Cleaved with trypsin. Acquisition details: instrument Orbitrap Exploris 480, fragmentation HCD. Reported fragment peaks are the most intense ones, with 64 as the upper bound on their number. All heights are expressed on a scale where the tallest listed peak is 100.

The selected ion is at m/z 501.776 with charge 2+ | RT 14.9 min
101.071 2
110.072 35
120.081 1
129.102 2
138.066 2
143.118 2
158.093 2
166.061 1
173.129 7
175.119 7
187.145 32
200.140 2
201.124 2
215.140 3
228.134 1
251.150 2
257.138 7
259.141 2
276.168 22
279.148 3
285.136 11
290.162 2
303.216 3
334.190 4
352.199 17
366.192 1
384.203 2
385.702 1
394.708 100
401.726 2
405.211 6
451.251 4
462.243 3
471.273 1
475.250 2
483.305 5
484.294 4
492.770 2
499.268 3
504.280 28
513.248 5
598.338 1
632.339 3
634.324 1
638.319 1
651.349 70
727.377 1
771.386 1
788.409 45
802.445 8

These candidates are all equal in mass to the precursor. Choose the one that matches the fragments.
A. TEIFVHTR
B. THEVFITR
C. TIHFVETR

C

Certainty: near certain, 99%
Peaks accounted for: 175.119 (y(1)) | 276.168 (y(2)) | 405.211 (y(3)) | 504.280 (y(4)) | 651.349 (y(5)) | 788.409 (y(6)) | 394.708 (y(6)(2+)) | 451.251 (y(7)(2+)) | 215.140 (b(2)) | 352.199 (b(3)) | 499.268 (b(4)) | 598.338 (b(5)) | 727.377 (b(6)) | 158.093 (y(1)-17) | 259.141 (y(2)-17) | 634.324 (y(5)-17) | 771.386 (y(6)-17) | 385.702 (y(6)-18(2+)) | 334.190 (b(3)-18) | 187.145 (a(2)) | 471.273 (a(4)) | 492.770 (prec-18(2+)) | 251.150 (IH internal) | 257.138 (HF-28 internal) | 285.136 (HF internal) | 384.203 (HFV internal) | 513.248 (HFVE internal) | 110.072 (imm H) | 120.081 (imm F)